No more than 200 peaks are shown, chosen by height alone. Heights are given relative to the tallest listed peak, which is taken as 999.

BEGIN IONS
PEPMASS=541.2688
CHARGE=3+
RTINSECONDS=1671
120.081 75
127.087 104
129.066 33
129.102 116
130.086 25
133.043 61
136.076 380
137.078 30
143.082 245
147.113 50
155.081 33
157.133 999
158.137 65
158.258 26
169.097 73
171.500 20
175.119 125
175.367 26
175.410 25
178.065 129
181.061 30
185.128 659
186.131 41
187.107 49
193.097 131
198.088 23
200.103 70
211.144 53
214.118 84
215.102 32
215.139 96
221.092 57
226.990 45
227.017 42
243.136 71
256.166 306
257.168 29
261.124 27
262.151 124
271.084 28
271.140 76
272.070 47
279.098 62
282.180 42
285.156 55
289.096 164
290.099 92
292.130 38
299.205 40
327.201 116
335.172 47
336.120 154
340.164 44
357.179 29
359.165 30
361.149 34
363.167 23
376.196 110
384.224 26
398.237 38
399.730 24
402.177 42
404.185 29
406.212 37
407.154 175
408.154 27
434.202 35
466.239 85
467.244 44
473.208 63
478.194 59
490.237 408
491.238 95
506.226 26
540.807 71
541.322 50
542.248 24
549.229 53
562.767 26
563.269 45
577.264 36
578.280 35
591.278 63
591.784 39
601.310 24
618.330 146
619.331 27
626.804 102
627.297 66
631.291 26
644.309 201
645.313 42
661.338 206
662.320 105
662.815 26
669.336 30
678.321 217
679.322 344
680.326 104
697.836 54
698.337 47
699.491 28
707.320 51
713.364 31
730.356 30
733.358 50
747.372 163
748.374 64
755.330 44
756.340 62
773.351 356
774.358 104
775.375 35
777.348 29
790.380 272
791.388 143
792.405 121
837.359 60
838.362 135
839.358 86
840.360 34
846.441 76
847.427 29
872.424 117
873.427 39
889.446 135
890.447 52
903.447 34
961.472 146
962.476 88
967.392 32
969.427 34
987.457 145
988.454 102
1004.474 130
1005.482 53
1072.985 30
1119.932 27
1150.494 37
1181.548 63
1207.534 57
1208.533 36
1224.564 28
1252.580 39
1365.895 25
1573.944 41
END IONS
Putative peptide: no confident match
Measured neutral mass: 1620.785 Da

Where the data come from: The sample is from Homo sapiens. The digestion used trypsin. Fragment spectra were generated by HCD and measured on Orbitrap Exploris 480.